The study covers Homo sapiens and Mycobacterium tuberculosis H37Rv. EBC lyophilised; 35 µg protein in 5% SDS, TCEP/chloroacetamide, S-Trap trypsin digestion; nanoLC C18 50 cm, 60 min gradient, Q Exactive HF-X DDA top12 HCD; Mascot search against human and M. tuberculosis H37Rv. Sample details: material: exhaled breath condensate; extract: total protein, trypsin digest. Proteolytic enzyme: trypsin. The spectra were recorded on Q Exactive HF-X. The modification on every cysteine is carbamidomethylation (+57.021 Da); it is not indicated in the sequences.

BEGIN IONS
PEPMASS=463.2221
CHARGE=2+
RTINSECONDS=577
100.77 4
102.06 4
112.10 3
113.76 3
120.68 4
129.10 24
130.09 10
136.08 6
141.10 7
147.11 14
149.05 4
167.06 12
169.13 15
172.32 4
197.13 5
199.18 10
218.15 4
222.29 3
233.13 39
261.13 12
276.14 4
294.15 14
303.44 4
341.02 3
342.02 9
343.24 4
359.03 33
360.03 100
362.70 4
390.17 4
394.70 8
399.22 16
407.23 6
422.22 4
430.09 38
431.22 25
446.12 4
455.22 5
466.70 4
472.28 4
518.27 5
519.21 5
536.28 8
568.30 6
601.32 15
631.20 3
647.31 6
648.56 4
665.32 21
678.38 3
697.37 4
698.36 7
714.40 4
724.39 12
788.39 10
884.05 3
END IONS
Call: M(ox)LEEIM(ox)K
How sure: 99%
Not ruled out: none found
Error: +0.0 ppm
Share of listed intensity explained: 41%
Bonds covered: 5 of 6
Species: Homo sapiens
Precursor neutral mass: 924.430 Da
Ion assignments:
102.06: imm(E)
129.10: y1-18
130.09: y1-17
147.11: y1
197.13: b2-64
233.13: a2
261.13: b2
276.14: y2-18
294.15: y2
343.24: y3-64
390.17: b3
407.23: y3
431.22: prec-64^2+
455.22: b4-64
472.28: y4-64
518.27: y4-18
519.21: b4
536.28: y4
568.30: b5-64
601.32: y5-64
647.31: y5-18
665.32: y5
714.40: y6-64